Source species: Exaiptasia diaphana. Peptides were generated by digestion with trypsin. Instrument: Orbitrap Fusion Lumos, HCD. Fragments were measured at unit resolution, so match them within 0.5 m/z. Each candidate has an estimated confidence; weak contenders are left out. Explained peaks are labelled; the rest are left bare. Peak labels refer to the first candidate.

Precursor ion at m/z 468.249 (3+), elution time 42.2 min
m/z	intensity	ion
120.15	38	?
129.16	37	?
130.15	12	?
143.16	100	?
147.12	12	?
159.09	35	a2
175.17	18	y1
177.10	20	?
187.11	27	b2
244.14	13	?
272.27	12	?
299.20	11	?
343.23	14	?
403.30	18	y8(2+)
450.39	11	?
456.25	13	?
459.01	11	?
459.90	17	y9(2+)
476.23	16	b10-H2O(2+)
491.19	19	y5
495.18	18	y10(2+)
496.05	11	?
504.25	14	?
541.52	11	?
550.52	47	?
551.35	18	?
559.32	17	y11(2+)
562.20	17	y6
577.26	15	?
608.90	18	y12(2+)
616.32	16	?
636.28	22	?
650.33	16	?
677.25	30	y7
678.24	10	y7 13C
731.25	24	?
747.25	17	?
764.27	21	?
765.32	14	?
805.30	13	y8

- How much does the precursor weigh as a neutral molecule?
  1401.725 Da. Working: subtract the proton mass 1.00728 from the m/z, then multiply by 3.

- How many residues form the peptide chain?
  14 amino acid residues.

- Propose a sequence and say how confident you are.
  DAVQALKDAGTSAR
Probability: 99%
Other candidates: n/a